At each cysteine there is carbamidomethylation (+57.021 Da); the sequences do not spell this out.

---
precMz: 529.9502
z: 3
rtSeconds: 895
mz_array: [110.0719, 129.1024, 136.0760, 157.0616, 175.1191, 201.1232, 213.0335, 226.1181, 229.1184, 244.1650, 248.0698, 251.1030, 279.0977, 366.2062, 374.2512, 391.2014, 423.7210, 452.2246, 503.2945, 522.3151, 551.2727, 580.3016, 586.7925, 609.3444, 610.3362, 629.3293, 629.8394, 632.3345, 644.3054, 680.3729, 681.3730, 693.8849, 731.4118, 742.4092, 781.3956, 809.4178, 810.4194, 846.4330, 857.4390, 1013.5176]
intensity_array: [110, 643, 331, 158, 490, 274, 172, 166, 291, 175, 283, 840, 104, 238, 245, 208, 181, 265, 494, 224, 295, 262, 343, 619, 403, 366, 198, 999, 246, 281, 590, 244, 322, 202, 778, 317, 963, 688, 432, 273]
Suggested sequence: SNKVEAIDVEEAKR (confident, 99%)
Modified residues: none; Elemental formula: C66H114N20O25; Monoisotopic mass: 1586.8264 Da; Intensity explained: 36%; Bonds covered: 10 of 13; Protein match: DNA replication licensing factor MCM4 (MCM4, P33991); Location: 750-763; Species: Homo sapiens; Precursor neutral mass: 1586.829 Da; Order not shown by the fragments: S1-N2, E5-A6, A12-K13
Identified fragments:
175.12  y1
366.21  y6 2+
374.25  y3
423.72  y7 2+
503.29  y4
580.30  y10 2+
629.33  b6
629.84  y11 2+
632.33  y5
693.88  y12 2+
731.41  y6
742.41  b7
846.43  y7
857.44  b8

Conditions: Taxonomy: Homo sapiens. Sample details: run type: fraction series; strain: Hep3B; material: cells; health: hepatocellular carcinoma; method: Q Exactive, data-dependent LC-MS/MS; fraction: fraction 18. Precursor fragmentation: HCD.